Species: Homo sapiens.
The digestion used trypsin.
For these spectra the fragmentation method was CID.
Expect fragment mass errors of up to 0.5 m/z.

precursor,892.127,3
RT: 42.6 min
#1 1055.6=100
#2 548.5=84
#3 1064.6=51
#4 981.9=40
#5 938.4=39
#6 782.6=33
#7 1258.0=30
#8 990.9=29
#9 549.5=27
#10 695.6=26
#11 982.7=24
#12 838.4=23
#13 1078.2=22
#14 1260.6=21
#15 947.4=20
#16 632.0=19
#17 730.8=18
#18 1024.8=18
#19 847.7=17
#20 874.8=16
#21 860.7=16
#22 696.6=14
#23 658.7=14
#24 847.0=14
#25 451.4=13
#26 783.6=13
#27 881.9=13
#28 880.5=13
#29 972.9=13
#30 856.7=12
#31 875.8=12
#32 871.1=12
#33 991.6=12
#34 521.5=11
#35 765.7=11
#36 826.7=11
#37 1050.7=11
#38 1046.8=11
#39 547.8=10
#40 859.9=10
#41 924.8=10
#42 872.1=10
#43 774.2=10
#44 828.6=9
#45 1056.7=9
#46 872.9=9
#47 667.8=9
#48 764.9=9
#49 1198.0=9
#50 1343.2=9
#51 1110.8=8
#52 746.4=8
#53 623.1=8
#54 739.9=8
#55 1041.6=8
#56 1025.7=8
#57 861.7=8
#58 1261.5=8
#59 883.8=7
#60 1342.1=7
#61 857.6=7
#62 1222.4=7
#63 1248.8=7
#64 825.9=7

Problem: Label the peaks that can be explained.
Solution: 451.4: y1 +K(tmtpro); 548.5: y2 +P; 695.6: y3 +F; 782.6: y4 +S; 982.7: y6 +SL; 1110.8: y7 +Q; 825.9: y13^2; 883.8: y14^2 +D; 521.5: b2 +(tmtpro)-SE; 632.0: b8^2; 847.0: b13^2; 947.4: b15^2 +SL; 990.9: b16^2 +S; 981.9: b16-18^2; 938.4: b15-18^2 or b15-17^2; 549.5: y2+i; 696.6: y3+i; 783.6: y4+i

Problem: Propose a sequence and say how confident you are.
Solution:
1. (tmtpro)-SEPQYDHTAGSSQSLSFPK(tmtpro) 99%